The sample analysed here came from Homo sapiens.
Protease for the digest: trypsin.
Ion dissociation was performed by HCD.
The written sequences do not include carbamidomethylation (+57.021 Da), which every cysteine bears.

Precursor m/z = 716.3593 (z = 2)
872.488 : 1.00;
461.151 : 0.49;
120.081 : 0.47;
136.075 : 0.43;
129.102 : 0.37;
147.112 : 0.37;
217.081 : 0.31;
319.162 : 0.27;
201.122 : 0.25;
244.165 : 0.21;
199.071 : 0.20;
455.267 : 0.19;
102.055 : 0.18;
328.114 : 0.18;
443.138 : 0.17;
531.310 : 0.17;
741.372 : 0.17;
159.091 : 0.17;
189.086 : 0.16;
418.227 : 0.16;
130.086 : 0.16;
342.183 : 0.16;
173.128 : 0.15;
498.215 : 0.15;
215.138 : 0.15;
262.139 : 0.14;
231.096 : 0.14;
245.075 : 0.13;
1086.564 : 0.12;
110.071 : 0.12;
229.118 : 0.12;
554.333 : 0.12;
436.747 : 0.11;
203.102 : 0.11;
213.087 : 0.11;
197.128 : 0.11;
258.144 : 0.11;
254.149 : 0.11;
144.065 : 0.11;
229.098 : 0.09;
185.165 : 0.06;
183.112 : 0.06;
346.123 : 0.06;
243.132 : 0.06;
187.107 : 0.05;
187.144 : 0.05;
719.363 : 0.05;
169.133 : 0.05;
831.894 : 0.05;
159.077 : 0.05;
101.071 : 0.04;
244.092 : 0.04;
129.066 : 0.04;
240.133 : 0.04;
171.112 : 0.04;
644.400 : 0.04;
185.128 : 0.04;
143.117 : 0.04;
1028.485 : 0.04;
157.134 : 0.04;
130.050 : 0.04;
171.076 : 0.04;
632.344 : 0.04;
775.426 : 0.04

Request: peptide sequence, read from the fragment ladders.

Neutral precursor mass: 1430.704 Da, from m/z 716.3593 at charge 2+.

y ladder as read from the C-terminus, with water plus a proton (19.018) as the base:
y1 147.112: +128.094 = K
y2 262.139: +115.027 = possibly D
y3 319.162: +57.023 = G
y4 418.227: +99.065 = V
y5 531.310: +113.083 = L/I
y6 644.400: +113.090 = L/I
y7 775.426: +131.026 = M
y8 872.488: +97.062 = P
Intact peptide (MH+) less the final y ion: 559.22 = an open gap

b ions, from the N-terminus, starting at a proton (1.007):
b2 217.081: +216.074 = a gap that fits D + T, or E + S (order open)
b3 346.123: +129.042 = E
b4 461.151: +115.028 = D

Across the two ladders, b 461.151 to the complement of y 872.488: 99.08 = V

Together the steps give [216.074 Da]EDVPMLLVG[115.027 Da]K, with each open stretch written as its mass. I and L are not distinguished.

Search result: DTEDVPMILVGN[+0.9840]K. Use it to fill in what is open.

- DT: calculated 216.075, observed 216.074
- N[+0.9840]: calculated 115.027, observed 115.027
Its calculated mass is 1430.696 Da, and the precursor gives 1430.704.

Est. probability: 0.90
Marked peaks:
102.055 immonium E
129.102 y1-H2O
130.086 y1-NH3
147.112 y1
169.133 internal VP-CO
189.086 a2
197.128 internal VP
199.071 b2-H2O
203.102 internal TE-CO
213.087 internal TE-H2O
217.081 b2
229.098 internal PM
231.096 internal TE
245.075 internal ED
262.139 y2
319.162 y3
328.114 b3-H2O
342.183 internal PMI
346.123 b3
418.227 y4
436.747 y8^2+
443.138 b4-H2O
455.267 internal PMIL
461.151 b4
531.310 y5
554.333 internal PMILV
644.400 y6
775.426 y7
872.488 y8